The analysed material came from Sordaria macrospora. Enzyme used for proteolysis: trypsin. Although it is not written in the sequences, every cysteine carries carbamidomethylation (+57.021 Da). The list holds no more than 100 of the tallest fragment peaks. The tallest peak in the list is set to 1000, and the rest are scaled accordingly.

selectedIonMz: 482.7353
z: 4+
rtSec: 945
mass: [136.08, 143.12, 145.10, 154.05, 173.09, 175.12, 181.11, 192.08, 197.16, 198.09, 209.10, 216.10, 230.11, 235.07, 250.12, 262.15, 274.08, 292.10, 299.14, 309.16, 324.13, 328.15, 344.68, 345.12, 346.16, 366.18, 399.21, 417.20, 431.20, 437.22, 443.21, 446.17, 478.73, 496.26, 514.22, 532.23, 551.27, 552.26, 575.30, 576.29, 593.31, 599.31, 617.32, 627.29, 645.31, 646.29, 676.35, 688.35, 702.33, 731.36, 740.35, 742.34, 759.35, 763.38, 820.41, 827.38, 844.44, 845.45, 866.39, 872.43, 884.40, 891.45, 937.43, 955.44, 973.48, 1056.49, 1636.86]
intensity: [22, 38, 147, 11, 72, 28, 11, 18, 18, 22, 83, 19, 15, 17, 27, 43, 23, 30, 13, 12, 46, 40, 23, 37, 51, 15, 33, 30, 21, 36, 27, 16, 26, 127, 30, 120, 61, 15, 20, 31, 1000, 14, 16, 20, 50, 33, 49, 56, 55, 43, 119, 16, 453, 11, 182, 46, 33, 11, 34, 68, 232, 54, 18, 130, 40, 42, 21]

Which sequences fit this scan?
{"AHHADIGGITAGSM(+15.99)PPHSR": "99%"}

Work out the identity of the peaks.
mz,ion
593.31,y5
759.35,b8
884.40,y8
820.41,y8-CH4SO
145.10,internal-TA-CO
955.44,y9
496.26,y4
532.23,b5
740.35,y6
209.10,b2
173.09,internal-TA
872.43,b9
551.27,b12++
702.33,b7
891.45,y9-CH4SO
346.16,b3
645.31,b6
676.35,y6-CH4SO
324.13,internal-HAD
827.38,y7
262.15,y2
1056.49,y10
973.48,b10
328.15,b3-H2O
437.22,internal-HADI
866.39,y8-H2O
844.44,a9
399.21,y3
576.29,y5-NH3
292.10,internal-GSM(+15.99)
417.20,b4
514.22,b5-H2O
175.12,y1
274.08,internal-GSM(+15.99)-H2O
198.09,internal-AGS-H2O
627.29,b6-H2O
575.30,y5-H2O
216.10,internal-AGS
937.43,y9-H2O
235.07,internal-SM(+15.99)
230.11,internal-TAG
181.11,a2
763.38,y7-CH4SO

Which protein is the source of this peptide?
5-oxoprolinase (SMACR_03136, A0A8S8ZXX1), residues 896 to 914.

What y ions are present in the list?
y1, y2, y3, y4, y5, y6, y7, y8, y9 and y10.

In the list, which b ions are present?
b2, b3, b4, b5, b6, b7, b8, b9, b10 and b12.

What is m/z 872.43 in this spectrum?
m/z 872.43 is labelled b9, which refers to the first 9 residues (AHHADIGGI), charge 1+.